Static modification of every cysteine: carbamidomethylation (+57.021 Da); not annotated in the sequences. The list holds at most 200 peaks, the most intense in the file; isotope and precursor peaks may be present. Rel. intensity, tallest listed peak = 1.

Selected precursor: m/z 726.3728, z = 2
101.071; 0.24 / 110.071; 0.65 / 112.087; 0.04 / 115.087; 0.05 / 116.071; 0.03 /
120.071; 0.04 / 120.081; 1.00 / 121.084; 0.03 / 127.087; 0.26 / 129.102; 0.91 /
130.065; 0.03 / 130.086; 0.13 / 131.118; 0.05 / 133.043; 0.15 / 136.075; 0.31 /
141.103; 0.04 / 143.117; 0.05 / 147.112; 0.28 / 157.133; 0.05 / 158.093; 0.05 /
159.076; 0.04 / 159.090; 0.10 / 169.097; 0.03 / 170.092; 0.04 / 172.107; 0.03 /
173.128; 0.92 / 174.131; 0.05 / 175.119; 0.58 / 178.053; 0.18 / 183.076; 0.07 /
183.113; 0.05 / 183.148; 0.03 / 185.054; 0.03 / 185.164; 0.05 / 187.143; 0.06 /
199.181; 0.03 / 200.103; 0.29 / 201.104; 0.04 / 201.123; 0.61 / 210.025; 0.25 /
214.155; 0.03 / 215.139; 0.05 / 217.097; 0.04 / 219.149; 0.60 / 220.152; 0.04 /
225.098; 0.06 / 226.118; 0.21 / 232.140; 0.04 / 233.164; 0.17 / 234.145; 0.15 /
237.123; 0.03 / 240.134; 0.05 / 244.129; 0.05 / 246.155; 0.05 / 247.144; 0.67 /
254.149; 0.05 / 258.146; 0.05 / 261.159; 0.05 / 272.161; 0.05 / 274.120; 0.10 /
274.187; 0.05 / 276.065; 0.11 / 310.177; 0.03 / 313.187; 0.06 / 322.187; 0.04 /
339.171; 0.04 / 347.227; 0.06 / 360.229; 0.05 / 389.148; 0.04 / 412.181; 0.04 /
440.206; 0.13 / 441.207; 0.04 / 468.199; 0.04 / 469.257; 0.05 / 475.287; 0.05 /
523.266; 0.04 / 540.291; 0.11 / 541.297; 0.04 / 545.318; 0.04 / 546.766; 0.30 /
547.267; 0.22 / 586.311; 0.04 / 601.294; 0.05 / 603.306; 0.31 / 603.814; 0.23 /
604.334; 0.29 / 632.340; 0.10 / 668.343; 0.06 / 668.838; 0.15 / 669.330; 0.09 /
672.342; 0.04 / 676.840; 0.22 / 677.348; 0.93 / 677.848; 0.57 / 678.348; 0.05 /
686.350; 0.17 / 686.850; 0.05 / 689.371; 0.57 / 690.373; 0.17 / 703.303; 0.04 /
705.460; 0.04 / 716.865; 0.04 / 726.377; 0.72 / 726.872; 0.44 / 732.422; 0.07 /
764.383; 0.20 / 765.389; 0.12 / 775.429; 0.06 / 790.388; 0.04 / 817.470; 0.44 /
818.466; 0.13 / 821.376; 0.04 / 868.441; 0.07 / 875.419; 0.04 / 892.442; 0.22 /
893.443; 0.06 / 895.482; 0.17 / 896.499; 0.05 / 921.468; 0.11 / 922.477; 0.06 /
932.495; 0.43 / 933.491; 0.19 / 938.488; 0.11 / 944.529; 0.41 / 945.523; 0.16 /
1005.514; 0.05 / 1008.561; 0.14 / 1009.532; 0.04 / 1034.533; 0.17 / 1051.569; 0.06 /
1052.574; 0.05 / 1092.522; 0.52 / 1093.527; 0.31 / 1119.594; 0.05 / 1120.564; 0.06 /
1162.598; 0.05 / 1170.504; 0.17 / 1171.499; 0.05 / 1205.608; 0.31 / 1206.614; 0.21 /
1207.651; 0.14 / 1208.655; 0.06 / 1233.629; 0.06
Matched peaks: 175.12 y1 +R | 246.16 y2 +A | 545.32 y4 +WI | 689.37 y6 +GS | 817.47 y7 +K | 932.50 y8 +D | 1092.52 y9 +C | 546.77 y9++ | 1205.61 y10 +L | 603.31 y10++ | 676.84 y11++ +F | 247.14 b2 +VF | 360.23 b3 +L | 158.09 y1-NH3 | 672.34 y6-NH3 | 219.15 a2 | 726.38 parent++ | 389.15 internal-LCD | 112.09 imm(R-NH3) | 120.08 imm(F) | 133.04 imm(C(cam)) | 159.09 imm(W) | 121.08 imm(F) isotope | 220.15 a2 isotope | 547.27 y9++ isotope | 603.81 y10++ isotope | 690.37 y6 isotope | 726.87 parent++ isotope | 933.49 y8 isotope | 1093.53 y9 isotope | 1206.61 y10 isotope
Assignment: VFLCDKGSWIAR
Certainty: 90%
Other contenders: none
Modified residues: only the fixed ones
Elemental formula: C66H102N18O17S
Precursor mass error: -5.5 ppm
Matched intensity: 40%
Backbone bonds with an ion: 9 of 11
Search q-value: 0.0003
Neutral mass: 1450.731 Da
Residues whose order the peaks leave open: G7-S8, W9-I10

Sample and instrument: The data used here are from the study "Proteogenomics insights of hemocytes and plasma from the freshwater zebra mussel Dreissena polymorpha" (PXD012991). The sample analysed here came from Dreissena polymorpha. Digested with trypsin. What were the spectra measured on? Q Exactive.